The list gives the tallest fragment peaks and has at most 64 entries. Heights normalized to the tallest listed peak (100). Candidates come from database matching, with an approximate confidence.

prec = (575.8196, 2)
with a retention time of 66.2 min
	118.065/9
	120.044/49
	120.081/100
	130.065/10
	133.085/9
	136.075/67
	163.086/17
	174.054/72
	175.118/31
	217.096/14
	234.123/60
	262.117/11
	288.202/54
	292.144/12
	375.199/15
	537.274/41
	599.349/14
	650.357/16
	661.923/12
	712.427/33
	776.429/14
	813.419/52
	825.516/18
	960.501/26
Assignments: 175.12 [y1]; 288.20 [y2]; 776.43 [y6]; 262.12 [b2]; 375.20 [b3]; 599.35 [y5-64]; 712.43 [y6-64]; 825.52 [y7-64]; 234.12 [a2]; 120.08 [imm(F)]
Peptide matches:
1. NFLLIM(ox)DIR - probable, 95%
Molecular formula: C52H87N13O14S
Calculated mass: 1149.6216 Da
Precursor mass error: +2.6 ppm
Bond coverage: 4 of 8
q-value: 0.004
Protein's organism: Homo sapiens
Residues the ladder does not order: N1-F2, L4-D7

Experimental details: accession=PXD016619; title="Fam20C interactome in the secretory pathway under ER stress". The sample was prepared from Homo sapiens. Experimental condition: strain: HepG2; material: cells; genotype: FLAG-tagged Fam20C overexpression; extract: anti-FLAG immunoprecipitation, in-gel digest. enzyme=trypsin. Data were collected with HCD fragmentation on Q Exactive.